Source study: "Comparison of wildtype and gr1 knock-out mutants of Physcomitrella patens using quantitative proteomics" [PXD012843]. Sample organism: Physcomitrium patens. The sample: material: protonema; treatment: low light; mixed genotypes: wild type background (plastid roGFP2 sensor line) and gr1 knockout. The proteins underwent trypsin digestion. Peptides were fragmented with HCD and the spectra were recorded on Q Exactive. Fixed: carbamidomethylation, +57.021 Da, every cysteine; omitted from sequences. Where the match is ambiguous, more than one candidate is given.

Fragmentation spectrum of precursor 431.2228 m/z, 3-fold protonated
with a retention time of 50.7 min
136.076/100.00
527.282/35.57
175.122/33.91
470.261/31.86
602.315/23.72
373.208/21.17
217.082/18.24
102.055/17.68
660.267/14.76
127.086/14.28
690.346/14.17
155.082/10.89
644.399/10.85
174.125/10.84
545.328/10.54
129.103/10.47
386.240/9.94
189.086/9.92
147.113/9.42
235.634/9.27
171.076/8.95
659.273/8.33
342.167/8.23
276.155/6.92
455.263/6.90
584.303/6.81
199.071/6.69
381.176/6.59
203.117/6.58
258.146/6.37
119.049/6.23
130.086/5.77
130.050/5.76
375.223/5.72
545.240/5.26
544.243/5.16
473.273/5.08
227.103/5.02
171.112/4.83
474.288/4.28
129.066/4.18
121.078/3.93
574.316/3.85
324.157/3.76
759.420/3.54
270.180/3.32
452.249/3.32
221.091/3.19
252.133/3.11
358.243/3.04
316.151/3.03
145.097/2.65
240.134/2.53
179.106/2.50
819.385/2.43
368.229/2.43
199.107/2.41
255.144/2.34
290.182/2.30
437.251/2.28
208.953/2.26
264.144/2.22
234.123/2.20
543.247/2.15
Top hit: KGSISEYGPPEK (confident)
Mods: none | Molecular formula: C57H90N14O20 | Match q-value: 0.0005 | Source protein: 23 kDa subunit of oxygen evolving system of photosystem II (LOC112288622, A0A2K1JUF3) | Protein positions: 152-163 | Organism: Physcomitrium patens | Precursor neutral mass: 1290.647 Da
Interpreted peaks:
136.076/100.00 "Imm-Y"
527.282/35.57 "y5"
175.122/33.91 "?"
470.261/31.86 "y4"
602.315/23.72 "b6"
373.208/21.17 "y3"
217.082/18.24 "int(SE)"
102.055/17.68 "Imm-E"
660.267/14.76 "?"
127.086/14.28 "int(GP-CO)"
690.346/14.17 "y6"
155.082/10.89 "int(GP)"
644.399/10.85 "?"
174.125/10.84 "?"
545.328/10.54 "?"
129.103/10.47 "y1-H2O"
386.240/9.94 "b4"
189.086/9.92 "int(SE-CO)"
147.113/9.42 "y1"
235.634/9.27 "y4 2+"
171.076/8.95 "?"
659.273/8.33 "?"
342.167/8.23 "?"
276.155/6.92 "y2"
455.263/6.90 "b5-H2O"
584.303/6.81 "b6-H2O"
199.071/6.69 "int(SE-H2O)"
381.176/6.59 "int(GPPE)"
203.117/6.58 "?"
258.146/6.37 "y2-H2O"
119.049/6.23 "?"
130.086/5.77 "y1-NH3"
130.050/5.76 "?"
375.223/5.72 "?"
545.240/5.26 "?"
544.243/5.16 "?"
473.273/5.08 "b5"
227.103/5.02 "int(PE)"
171.112/4.83 "?"
474.288/4.28 "?"
129.066/4.18 "?"
121.078/3.93 "?"
574.316/3.85 "a6"
324.157/3.76 "int(PPE)"
759.420/3.54 "?"
270.180/3.32 "?"
452.249/3.32 "y4-H2O"
221.091/3.19 "int(YG)"
252.133/3.11 "int(GPP)"
358.243/3.04 "a4"
316.151/3.03 "?"
145.097/2.65 "?"
240.134/2.53 "?"
179.106/2.50 "?"
819.385/2.43 "y7"
368.229/2.43 "b4-H2O"
199.107/2.41 "int(PE-CO)"
255.144/2.34 "b3-H2O"
290.182/2.30 "?"
437.251/2.28 "?"
208.953/2.26 "?"
264.144/2.22 "y5 2+"
234.123/2.20 "?"
543.247/2.15 "?"